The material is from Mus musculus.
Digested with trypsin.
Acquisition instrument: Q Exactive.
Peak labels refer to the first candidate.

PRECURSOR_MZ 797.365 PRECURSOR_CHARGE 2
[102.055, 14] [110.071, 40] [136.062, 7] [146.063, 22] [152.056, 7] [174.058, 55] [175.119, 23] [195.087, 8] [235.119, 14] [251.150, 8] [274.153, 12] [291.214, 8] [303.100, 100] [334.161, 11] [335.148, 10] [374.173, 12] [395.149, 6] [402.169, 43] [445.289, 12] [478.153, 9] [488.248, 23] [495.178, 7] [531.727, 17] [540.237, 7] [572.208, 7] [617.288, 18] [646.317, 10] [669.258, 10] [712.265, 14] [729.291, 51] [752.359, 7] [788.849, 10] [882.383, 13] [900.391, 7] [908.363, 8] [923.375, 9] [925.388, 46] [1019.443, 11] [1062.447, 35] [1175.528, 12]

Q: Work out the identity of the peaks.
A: y1 = 175.12, y2 = 335.15, y3 = 495.18, y5 = 729.29, y8++ = 540.24, y10++ = 646.32, b1 = 174.06, b2 = 303.10, b3 = 402.17, y3-NH3 = 478.15, y5-NH3 = 712.27, y7-NH3 = 925.39, y8-NH3 = 1062.45, y8-NH3++ = 531.73, y9-NH3 = 1175.53, a1 = 146.06, a3 = 374.17, parent-NH3++ = 788.85, internal HG = 195.09, internal PH = 235.12, internal IH = 251.15, internal PHC[Carbamidomethyl] = 395.15, imm. E = 102.06, imm. H = 110.07

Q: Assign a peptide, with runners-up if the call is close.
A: [Acetyl]-MEVIHGRPHC[Carbamidomethyl]C[Carbamidomethyl]R (confident)

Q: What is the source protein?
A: Sperm-associated microtubule inner protein 4 (Spmip4, Q9D5Y0), residues 1 to 12.